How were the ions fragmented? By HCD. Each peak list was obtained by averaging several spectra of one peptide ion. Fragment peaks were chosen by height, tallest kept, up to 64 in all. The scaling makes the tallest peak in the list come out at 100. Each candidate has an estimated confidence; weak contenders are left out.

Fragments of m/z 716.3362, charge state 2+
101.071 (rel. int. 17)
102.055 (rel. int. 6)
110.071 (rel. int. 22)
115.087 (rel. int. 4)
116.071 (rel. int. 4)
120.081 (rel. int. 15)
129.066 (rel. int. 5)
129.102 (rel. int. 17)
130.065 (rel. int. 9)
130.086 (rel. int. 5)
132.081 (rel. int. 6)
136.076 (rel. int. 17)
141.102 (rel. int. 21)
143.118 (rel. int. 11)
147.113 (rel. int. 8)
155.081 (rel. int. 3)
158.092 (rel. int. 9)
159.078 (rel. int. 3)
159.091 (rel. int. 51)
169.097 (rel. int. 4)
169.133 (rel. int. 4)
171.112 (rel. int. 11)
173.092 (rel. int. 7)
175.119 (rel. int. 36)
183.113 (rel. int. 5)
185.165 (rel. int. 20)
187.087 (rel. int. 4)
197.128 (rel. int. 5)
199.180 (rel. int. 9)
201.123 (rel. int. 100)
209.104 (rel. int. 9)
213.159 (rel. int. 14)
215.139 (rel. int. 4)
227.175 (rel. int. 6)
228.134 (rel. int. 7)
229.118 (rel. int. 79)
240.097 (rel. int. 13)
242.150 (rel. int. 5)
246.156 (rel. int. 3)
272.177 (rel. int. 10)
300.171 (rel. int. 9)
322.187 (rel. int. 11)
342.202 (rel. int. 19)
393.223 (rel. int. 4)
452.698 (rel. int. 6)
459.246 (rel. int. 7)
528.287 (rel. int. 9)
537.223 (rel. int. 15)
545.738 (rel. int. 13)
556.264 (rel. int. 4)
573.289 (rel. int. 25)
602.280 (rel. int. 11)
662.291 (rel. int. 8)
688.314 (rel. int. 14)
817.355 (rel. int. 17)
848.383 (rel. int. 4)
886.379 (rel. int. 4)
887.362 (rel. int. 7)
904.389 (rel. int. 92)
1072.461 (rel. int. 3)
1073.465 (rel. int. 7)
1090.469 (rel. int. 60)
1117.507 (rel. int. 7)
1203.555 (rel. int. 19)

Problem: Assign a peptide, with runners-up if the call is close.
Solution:
1. DILWSEDNHFR	0.99

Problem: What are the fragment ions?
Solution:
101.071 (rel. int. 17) none
102.055 (rel. int. 6) immonium E
110.071 (rel. int. 22) immonium H
115.087 (rel. int. 4) none
116.071 (rel. int. 4) none
120.081 (rel. int. 15) immonium F
129.066 (rel. int. 5) none
129.102 (rel. int. 17) none
130.065 (rel. int. 9) none
130.086 (rel. int. 5) none
132.081 (rel. int. 6) none
136.076 (rel. int. 17) none
141.102 (rel. int. 21) none
143.118 (rel. int. 11) none
147.113 (rel. int. 8) none
155.081 (rel. int. 3) none
158.092 (rel. int. 9) y1-17
159.078 (rel. int. 3) none
159.091 (rel. int. 51) immonium W
169.097 (rel. int. 4) none
169.133 (rel. int. 4) none
171.112 (rel. int. 11) none
173.092 (rel. int. 7) none
175.119 (rel. int. 36) y1
183.113 (rel. int. 5) none
185.165 (rel. int. 20) none
187.087 (rel. int. 4) none
197.128 (rel. int. 5) none
199.180 (rel. int. 9) internal IL-28
201.123 (rel. int. 100) a2
209.104 (rel. int. 9) none
213.159 (rel. int. 14) none
215.139 (rel. int. 4) none
227.175 (rel. int. 6) internal IL
228.134 (rel. int. 7) none
229.118 (rel. int. 79) b2
240.097 (rel. int. 13) none
242.150 (rel. int. 5) none
246.156 (rel. int. 3) none
272.177 (rel. int. 10) internal LW-28
300.171 (rel. int. 9) internal LW
322.187 (rel. int. 11) y2
342.202 (rel. int. 19) b3
393.223 (rel. int. 4) none
452.698 (rel. int. 6) y7^2+
459.246 (rel. int. 7) y3
528.287 (rel. int. 9) none
537.223 (rel. int. 15) y8-17^2+
545.738 (rel. int. 13) y8^2+
556.264 (rel. int. 4) y4-17
573.289 (rel. int. 25) y4
602.280 (rel. int. 11) y9^2+
662.291 (rel. int. 8) none
688.314 (rel. int. 14) y5
817.355 (rel. int. 17) y6
848.383 (rel. int. 4) none
886.379 (rel. int. 4) y7-18
887.362 (rel. int. 7) y7-17
904.389 (rel. int. 92) y7
1072.461 (rel. int. 3) y8-18
1073.465 (rel. int. 7) none
1090.469 (rel. int. 60) y8
1117.507 (rel. int. 7) none
1203.555 (rel. int. 19) y9

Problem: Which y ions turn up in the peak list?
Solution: y1, y2, y3, y4, y5, y6, y7, y8 and y9.

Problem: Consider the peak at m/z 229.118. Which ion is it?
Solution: For m/z 229.118, the assignment is b2: the first 2 residues (DI), charge 1+.

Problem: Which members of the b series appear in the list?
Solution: b2 and b3.

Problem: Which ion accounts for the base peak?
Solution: m/z 201.123, ion a2, the first 2 residues (DI), charge 1+, minus CO.